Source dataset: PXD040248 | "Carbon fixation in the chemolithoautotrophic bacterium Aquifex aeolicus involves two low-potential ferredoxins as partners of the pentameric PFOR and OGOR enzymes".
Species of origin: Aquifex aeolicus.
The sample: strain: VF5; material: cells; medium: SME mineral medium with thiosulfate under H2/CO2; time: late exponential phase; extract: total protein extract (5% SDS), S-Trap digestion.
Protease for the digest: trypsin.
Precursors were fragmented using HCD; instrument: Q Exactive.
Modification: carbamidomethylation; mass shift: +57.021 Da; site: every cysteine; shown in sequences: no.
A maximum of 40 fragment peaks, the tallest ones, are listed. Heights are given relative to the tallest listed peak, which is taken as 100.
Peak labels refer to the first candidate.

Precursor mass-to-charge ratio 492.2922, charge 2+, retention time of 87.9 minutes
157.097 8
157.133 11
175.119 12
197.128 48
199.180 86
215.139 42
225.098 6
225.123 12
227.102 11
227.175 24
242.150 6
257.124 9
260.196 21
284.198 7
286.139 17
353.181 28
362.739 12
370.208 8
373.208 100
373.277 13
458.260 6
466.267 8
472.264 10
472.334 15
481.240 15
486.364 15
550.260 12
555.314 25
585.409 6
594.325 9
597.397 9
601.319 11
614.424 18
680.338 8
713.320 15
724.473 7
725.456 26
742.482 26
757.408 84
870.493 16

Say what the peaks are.
int GV (157.10), int VP (197.13), a2 (199.18), int PE (227.10), b2 (227.18), b3 (284.20), int GVE (286.14), y3 (373.21), y5 (601.32), y7 (757.41), y8 (870.49)

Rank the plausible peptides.
LLGVEVPEK
Match confidence: 0.99
Likely co-fragmented peptide: SHPDIYPIPPDVK (3+, m/z 493.26): b2 (225.10), y4 (458.26), b5 (550.26), y5 (555.31), b6 (713.32)